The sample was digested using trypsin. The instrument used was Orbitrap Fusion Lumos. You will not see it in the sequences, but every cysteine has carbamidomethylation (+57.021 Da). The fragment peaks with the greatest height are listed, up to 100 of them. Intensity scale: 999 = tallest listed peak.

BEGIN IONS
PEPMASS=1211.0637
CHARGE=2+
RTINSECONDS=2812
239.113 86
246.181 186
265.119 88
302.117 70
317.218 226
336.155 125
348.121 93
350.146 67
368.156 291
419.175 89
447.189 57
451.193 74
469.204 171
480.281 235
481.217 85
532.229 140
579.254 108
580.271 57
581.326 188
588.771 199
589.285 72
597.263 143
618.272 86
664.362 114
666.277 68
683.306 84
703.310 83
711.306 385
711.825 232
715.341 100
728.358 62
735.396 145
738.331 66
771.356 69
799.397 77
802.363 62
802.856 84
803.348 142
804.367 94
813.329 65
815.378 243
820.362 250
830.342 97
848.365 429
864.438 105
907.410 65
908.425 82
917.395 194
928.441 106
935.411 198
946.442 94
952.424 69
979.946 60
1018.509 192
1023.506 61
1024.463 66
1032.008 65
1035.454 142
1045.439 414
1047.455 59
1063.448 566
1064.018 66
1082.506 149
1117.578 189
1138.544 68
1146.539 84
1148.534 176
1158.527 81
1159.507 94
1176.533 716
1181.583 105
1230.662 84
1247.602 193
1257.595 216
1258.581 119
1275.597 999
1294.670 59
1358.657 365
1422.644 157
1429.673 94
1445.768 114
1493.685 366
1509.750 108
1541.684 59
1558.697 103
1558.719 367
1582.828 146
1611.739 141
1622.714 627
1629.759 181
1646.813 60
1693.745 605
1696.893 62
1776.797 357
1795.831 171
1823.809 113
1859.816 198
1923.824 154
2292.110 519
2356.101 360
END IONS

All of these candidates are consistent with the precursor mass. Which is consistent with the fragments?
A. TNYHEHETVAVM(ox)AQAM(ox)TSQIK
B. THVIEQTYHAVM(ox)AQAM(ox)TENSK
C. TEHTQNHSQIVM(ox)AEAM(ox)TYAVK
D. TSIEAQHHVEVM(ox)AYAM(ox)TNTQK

Select C (TEHTQNHSQIVM(ox)AEAM(ox)TYAVK).

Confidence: 99%
Peak assignments: int HT 239.11, y2 246.18, int TY 265.12, y3 317.22, int TYA 336.16, int M(ox)AE 348.12, b3-H2O 350.15, b3 368.16, int VM(ox)AE 447.19, b4-H2O 451.19, b4 469.20, y4 480.28, int HTQN 481.22, b5-H2O 579.25, b10-NH3++ 580.27, y5 581.33, b10++ 588.77, b5 597.26, y6-CH4SO 664.36, a6 683.31, b12-NH3++ 703.31, b6 711.31, b12++ 711.83, y6 728.36, b13-H2O++ 738.33, y7 799.40, b14-H2O++ 802.86, b14-NH3++ 803.35, a7 820.36, b7-H2O 830.34, b7 848.37, y8-CH4SO 864.44, b8-H2O 917.40, y8 928.44, b8 935.41, a9 1035.45, b9-H2O 1045.44, b9 1063.45, a10 1148.53, b10-H2O 1158.53, b10-NH3 1159.51, b10 1176.53, y11-CH4SO 1181.58, a11 1247.60, b11-H2O 1257.60, b11-NH3 1258.58, b11 1275.60, y12-CH4SO 1294.67, y12 1358.66, b12 1422.64, b13-CH4SO 1429.67, b13 1493.69, y14-CH4SO 1509.75, b14-CH4SO 1558.72, b14 1622.71, b15-CH4SO 1629.76, y15-CH4SO 1646.81, b15 1693.75, b16-CH4SO 1776.80, b17-H2O 1923.82